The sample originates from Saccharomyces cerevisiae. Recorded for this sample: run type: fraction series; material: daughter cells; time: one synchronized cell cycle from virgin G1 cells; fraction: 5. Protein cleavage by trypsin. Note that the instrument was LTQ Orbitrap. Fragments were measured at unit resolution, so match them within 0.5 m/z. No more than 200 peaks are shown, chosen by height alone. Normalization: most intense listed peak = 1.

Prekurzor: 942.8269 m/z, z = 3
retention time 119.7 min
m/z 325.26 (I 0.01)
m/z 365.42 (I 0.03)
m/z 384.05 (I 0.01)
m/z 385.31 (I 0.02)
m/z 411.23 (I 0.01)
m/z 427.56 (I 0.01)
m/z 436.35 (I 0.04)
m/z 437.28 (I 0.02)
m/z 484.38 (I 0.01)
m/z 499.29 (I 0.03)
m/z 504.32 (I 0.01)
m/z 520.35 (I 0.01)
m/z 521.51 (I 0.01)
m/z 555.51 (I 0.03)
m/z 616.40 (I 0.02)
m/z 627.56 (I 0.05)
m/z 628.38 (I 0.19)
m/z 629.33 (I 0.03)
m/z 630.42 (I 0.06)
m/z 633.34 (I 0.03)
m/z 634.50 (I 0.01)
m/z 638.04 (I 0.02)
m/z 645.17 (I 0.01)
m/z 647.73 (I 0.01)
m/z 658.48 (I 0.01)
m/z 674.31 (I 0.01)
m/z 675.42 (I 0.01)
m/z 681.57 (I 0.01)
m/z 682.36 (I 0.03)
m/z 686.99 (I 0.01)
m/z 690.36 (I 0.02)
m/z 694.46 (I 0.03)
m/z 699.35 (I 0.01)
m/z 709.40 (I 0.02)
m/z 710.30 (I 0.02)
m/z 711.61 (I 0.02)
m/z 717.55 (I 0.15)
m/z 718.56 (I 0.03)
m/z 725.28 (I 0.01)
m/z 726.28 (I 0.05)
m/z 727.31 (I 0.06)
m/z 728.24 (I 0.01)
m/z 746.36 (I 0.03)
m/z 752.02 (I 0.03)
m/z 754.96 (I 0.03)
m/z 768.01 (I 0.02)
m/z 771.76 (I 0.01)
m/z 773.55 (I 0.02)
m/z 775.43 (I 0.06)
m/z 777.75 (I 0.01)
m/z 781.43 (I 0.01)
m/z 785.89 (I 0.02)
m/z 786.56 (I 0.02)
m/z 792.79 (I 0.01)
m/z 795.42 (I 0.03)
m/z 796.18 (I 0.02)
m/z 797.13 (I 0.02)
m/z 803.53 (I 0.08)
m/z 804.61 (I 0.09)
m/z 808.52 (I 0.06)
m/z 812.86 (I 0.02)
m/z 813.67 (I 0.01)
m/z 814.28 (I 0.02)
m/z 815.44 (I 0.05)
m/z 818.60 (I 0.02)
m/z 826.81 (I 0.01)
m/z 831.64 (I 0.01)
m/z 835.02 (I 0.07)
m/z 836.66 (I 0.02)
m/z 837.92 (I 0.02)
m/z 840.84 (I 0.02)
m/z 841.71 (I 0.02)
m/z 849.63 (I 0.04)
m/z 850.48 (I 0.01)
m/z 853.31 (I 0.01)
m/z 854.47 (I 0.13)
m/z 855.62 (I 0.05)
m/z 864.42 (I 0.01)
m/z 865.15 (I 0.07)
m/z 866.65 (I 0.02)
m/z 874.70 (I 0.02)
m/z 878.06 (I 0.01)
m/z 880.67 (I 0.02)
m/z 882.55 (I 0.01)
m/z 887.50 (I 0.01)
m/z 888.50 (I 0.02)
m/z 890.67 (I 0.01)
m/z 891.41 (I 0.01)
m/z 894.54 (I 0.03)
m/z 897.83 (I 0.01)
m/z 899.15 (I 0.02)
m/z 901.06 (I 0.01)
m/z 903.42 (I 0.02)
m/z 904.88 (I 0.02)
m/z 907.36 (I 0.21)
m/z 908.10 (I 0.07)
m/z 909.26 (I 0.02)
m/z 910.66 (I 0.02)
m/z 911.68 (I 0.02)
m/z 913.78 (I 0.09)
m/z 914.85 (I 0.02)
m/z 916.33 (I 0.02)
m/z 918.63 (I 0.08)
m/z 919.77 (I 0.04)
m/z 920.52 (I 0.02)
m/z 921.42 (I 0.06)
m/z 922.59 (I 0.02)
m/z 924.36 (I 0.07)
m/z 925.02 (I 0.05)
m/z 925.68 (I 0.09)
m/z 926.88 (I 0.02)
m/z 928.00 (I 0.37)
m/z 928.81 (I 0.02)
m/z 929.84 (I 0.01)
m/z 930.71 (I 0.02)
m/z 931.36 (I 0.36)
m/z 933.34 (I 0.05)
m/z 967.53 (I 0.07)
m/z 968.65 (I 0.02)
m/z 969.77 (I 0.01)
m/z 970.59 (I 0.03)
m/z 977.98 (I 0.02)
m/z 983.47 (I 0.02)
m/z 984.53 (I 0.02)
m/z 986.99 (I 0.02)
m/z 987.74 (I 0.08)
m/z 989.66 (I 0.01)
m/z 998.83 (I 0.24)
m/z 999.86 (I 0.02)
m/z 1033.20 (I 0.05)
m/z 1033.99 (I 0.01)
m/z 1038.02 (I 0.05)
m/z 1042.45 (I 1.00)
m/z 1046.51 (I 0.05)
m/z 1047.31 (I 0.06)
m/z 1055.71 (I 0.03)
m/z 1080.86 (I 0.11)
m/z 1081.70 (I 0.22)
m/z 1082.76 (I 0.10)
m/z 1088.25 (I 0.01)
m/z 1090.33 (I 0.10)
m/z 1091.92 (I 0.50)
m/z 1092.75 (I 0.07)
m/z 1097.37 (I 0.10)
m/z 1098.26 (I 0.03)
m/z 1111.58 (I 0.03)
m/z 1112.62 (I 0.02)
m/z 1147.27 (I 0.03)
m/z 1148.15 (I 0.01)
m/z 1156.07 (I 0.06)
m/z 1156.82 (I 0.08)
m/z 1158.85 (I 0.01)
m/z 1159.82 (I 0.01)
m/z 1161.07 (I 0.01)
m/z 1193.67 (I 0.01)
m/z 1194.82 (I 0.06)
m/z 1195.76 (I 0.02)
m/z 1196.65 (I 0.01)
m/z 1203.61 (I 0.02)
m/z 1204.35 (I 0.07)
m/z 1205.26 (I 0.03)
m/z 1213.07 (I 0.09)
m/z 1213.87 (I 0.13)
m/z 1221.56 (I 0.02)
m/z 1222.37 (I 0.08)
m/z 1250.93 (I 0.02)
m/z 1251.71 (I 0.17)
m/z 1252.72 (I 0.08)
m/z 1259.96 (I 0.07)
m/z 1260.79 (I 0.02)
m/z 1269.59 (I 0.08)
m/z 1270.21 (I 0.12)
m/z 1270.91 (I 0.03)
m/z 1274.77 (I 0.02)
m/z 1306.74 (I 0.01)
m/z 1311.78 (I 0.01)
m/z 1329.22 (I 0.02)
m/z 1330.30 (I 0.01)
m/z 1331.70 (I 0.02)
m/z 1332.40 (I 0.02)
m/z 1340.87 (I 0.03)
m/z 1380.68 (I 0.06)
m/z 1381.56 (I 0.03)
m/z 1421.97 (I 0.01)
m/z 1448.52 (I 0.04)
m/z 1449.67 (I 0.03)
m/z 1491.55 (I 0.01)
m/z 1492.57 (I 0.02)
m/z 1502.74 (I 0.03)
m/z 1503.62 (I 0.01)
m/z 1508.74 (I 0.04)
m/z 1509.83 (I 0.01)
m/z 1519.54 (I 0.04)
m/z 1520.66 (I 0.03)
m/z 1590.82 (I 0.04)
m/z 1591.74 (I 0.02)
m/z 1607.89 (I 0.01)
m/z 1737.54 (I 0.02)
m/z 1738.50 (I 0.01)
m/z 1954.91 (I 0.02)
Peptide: QC[Carbamidomethyl]LNEVSGLQYIDLLLIHSPLEGSK
Match confidence: 99%
Elemental formula: C125H204N32O40S
Theoretical neutral mass: 2825.4633 Da
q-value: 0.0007
Source protein: Uncharacterized oxidoreductase YJR096W (YJR096W, P47137)
Residues: 98-122
Taxon: Saccharomyces cerevisiae
Precursor neutral mass: 2825.459 Da
Ions assigned: b3-NH3 = 385.31, b4-NH3 = 499.29, b5-NH3 = 628.38, b5-NH3 M+1 = 629.33, y6 = 630.42, y7 = 717.55, y7 M+1 = 718.56, a7 or y22-H2O 3+ = 803.53, y15 2+ = 849.63, y8 = 854.47, y8 M+1 = 855.62, y16 2+ = 913.78, b16 2+ = 930.71, y9 = 967.53, y9 M+1 = 968.65, y18 2+ = 998.83, y19 2+ = 1042.45, b18 2+ = 1055.71, y10 = 1080.86, b19-H2O 2+ = 1090.33, y20 2+ = 1091.92, y22 2+ = 1213.07